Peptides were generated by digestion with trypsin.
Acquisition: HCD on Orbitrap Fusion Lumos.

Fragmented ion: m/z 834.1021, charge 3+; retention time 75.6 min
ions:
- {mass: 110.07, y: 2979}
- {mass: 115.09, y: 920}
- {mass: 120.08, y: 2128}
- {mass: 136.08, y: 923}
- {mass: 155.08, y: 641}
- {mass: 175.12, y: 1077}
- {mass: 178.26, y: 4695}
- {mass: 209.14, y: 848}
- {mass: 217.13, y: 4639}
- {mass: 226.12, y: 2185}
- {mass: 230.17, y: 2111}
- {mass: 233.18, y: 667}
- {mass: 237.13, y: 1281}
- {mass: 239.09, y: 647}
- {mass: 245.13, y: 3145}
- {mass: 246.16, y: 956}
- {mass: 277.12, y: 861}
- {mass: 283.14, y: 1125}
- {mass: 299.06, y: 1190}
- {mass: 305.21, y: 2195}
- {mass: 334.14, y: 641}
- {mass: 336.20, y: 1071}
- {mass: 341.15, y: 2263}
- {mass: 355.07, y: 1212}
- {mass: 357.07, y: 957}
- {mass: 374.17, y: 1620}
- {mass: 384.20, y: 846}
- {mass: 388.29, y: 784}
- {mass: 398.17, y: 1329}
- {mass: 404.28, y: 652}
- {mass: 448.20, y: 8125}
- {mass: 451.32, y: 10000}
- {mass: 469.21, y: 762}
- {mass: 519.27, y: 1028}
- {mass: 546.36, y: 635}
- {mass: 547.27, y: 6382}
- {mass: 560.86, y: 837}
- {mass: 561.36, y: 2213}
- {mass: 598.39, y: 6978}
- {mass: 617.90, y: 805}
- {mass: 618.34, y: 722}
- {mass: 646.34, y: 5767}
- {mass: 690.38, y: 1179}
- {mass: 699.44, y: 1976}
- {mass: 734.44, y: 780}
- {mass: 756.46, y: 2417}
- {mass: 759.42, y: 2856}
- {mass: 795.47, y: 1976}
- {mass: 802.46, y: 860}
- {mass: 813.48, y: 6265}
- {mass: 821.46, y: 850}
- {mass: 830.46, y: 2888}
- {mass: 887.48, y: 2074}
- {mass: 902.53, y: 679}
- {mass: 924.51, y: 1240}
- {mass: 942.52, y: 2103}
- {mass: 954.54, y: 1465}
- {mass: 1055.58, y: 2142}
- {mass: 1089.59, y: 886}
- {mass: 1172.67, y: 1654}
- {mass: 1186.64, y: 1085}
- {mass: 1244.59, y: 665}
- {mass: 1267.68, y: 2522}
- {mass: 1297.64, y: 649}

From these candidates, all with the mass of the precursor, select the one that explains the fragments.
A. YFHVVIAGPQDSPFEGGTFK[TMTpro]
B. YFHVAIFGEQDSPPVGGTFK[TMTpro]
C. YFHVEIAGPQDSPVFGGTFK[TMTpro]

The answer is YFHVVIAGPQDSPFEGGTFK[TMTpro], option A.

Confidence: 99%
Matched peaks: 110.07 = immonium H, 120.08 = immonium F, 136.08 = immonium Y, 155.08 = internal-GP, 209.14 = internal-HV-CO, 217.13 = internal-PF-CO, 226.12 = internal-PQ, 237.13 = internal-HV, 245.13 = internal-PF, 277.12 = internal-FE, 283.14 = a2, 305.21 = tag ion, 334.14 = internal-FEG, 336.20 = internal-HVV, 341.15 = internal-PQD, 374.17 = internal-PFE, 384.20 = internal-FHV, 398.17 = internal-GPQD, 448.20 = b3, 451.32 = y1, 519.27 = a4, 547.27 = b4, 598.39 = y2, 618.34 = a5, 646.34 = b5, 699.44 = y3, 756.46 = y4, 759.42 = b6, 795.47 = y5-H2O, 802.46 = a7, 813.48 = y5, 830.46 = b7, 887.48 = b8, 924.51 = y6-H2O, 942.52 = y6, 1089.59 = y7, 1186.64 = y8